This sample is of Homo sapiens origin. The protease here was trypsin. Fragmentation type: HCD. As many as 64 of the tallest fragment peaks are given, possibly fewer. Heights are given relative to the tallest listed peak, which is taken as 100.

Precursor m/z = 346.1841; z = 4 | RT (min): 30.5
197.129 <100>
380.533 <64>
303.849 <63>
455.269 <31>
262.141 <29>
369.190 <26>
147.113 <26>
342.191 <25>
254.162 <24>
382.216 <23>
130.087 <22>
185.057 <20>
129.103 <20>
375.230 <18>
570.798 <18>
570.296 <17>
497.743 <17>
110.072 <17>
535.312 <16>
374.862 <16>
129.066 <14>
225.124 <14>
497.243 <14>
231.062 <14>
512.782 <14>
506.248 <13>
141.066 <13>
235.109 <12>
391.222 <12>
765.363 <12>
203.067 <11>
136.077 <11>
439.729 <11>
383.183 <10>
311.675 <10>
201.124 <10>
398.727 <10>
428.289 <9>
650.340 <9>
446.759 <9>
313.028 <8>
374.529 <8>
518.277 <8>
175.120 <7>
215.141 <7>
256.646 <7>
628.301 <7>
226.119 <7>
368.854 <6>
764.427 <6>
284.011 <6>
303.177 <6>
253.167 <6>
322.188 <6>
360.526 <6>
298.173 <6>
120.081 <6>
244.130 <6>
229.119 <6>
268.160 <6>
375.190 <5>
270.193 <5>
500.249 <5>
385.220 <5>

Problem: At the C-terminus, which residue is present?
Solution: Lysine (K).

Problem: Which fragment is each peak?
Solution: 110.072 (immonium H), 129.103 (y1-H2O), 130.087 (y1-NH3), 147.113 (y1), 215.141 (a2), 225.124 (b2-H2O), 244.130 (y2-H2O), 256.646 (y4^2), 262.141 (y2), 303.849 (y7^3), 342.191 (y8^3), 380.533 (y9^3), 385.220 (int(DLR)), 398.727 (y6^2), 446.759 (y7-NH3^2), 455.269 (y7^2), 500.249 (int(DDLR)), 512.782 (y8^2), 535.312 (int(LRQH)), 570.296 (y9^2), 570.798 (y9^2 isotope)

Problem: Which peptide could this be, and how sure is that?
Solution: {"ELDDLRQHLDK": 0.99}

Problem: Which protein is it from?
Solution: Centrosomal protein of 72 kDa (CEP72, Q9P209), residues 512 to 522.

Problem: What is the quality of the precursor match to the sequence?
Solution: The calculated m/z equals 346.1822; accordingly, the error equals +5.5 ppm.

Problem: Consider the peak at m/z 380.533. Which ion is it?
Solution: The m/z 380.533 peak is y9^3, meaning the last 9 residues (DDLRQHLDK), charge 3+.